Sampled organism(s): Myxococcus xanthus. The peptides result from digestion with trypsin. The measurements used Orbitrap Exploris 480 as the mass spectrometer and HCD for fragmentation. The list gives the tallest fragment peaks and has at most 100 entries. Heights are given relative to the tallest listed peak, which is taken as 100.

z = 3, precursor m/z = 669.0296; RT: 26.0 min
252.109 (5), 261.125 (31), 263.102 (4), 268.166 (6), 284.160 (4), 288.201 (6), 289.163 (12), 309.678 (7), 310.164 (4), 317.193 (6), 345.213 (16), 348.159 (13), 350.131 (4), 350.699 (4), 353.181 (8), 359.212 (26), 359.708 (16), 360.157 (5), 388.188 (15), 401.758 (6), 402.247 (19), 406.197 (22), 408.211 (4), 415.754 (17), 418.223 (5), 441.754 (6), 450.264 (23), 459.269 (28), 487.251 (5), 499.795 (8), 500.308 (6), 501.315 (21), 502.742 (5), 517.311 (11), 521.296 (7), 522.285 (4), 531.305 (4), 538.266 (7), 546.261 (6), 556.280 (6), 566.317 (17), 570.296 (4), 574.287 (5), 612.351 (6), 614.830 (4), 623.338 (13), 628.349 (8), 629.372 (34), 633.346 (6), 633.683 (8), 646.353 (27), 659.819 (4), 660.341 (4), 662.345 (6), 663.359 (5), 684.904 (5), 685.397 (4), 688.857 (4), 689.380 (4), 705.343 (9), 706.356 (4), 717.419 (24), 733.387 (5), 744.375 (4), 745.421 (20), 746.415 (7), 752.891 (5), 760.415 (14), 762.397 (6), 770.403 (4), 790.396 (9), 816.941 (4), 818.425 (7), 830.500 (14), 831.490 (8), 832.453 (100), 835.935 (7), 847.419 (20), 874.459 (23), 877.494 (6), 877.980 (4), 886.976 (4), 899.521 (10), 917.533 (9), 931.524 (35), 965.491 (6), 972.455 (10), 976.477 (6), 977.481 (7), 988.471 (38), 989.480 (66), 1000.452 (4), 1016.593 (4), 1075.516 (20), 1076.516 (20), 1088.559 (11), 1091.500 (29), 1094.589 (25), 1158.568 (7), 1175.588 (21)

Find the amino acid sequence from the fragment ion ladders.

With m/z 669.0296 and charge 3+, the precursor has a neutral mass of 2004.067 Da.

y ions read from the C-terminal end; the starting point is water plus a proton (19.018):
y2 289.163: +270.145 = a mass that would fit N + R
y3 402.247: +113.084 = L/I
y4 501.315: +99.068 = V
y5 629.372: +128.057 = Q
y6 760.415: +131.043 = M
y7 874.459: +114.044 = N
y8 989.480: +115.021 = D
y9 1088.559: +99.079 = V
y10 1175.588: +87.029 = S
From: last y ion; to: whole peptide (MH+); difference: 829.49 = a gap (residues unknown)

b series read N-terminus first; origin at a proton (1.007):
b2 252.109: +251.102 = a mass that would fit H + N
b3 408.211: +156.102 = R
b4 521.296: +113.085 = L/I
b6 717.419: +196.123 = a mass that would fit P + V
b7 830.500: +113.081 = L/I
b8 917.533: +87.033 = S
b9 1016.593: +99.060 = V

Result: [251.102 Da]RL[196.123 Da]LSVDNMQVL[270.145 Da], incomplete where a mass is shown. Read L as L or I.

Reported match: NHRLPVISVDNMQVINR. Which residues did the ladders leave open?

The gap of 251.102 is NH, calculated 251.102.
The gap of 196.123 is PV, calculated 196.121.
The gap of 270.145 is NR, calculated 270.144.
Its calculated mass is 2004.069 Da, and the precursor gives 2004.067.

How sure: 0.99
What each peak is:
mz,ion
252.109,b2
289.163,y2
309.678,b5 2+
350.699,b6-NH3 2+
359.212,b6 2+
402.247,y3
408.211,b3
415.754,b7 2+
450.264,b8-H2O 2+
459.269,b8 2+
499.795,b9-H2O 2+
501.315,y4
521.296,b4
566.317,b10 2+
612.351,y5-NH3
614.830,b11-NH3 2+
623.338,b11 2+
629.372,y5
663.359,parent-NH3 3+
688.857,b12 2+
717.419,b6
744.375,b13-NH3 2+
752.891,b13 2+
760.415,y6
830.500,b7
874.459,y7
877.494,y15 2+
899.521,b8-H2O
917.533,b8
972.455,y8-NH3
989.480,y8
1016.593,b9
1088.559,y9
1158.568,y10-NH3
1175.588,y10
Another precursor seems to contribute: ELYVSVESLAAR (2+, m/z 668.86): y3 317.193, b3 406.197, y5 517.311, y6 646.353, y7 745.421, y8 832.453, y9 931.524, y10 1094.589